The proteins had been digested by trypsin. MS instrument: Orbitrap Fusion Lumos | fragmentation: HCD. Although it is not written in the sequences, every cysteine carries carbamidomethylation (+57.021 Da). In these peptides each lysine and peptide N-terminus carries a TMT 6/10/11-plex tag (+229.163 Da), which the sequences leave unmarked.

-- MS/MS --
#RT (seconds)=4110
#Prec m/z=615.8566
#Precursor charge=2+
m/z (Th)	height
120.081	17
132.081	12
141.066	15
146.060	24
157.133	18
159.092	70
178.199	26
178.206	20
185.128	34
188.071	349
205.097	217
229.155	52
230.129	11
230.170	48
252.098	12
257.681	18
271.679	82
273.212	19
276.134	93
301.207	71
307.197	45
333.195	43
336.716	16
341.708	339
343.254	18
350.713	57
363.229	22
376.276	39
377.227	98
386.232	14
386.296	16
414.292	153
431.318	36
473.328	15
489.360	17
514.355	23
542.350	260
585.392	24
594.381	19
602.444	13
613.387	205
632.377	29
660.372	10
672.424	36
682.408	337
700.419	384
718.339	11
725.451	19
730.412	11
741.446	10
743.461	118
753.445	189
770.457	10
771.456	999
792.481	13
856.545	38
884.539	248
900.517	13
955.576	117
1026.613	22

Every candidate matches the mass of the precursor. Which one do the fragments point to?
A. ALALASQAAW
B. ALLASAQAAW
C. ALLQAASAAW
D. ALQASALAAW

Answer: D
Tally of matched b and y ions: 7 for A, 7 for B, 7 for C and 11 for D.

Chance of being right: 99%
Ion assignments: 157.133 int(AL-CO) | 159.092 imm. W | 185.128 int(AL) | 205.097 y1 | 230.170 intact tag | 273.212 a1 | 276.134 y2 | 301.207 b1 | 386.296 a2 | 414.292 b2 | 514.355 a3 | 542.350 b3 | 585.392 a4 | 613.387 b4 | 672.424 a5 | 682.408 b5-H2O | 700.419 b5 | 743.461 a6 | 753.445 b6-H2O | 771.456 b6 | 856.545 a7 | 884.539 b7 | 955.576 b8 | 1026.613 b9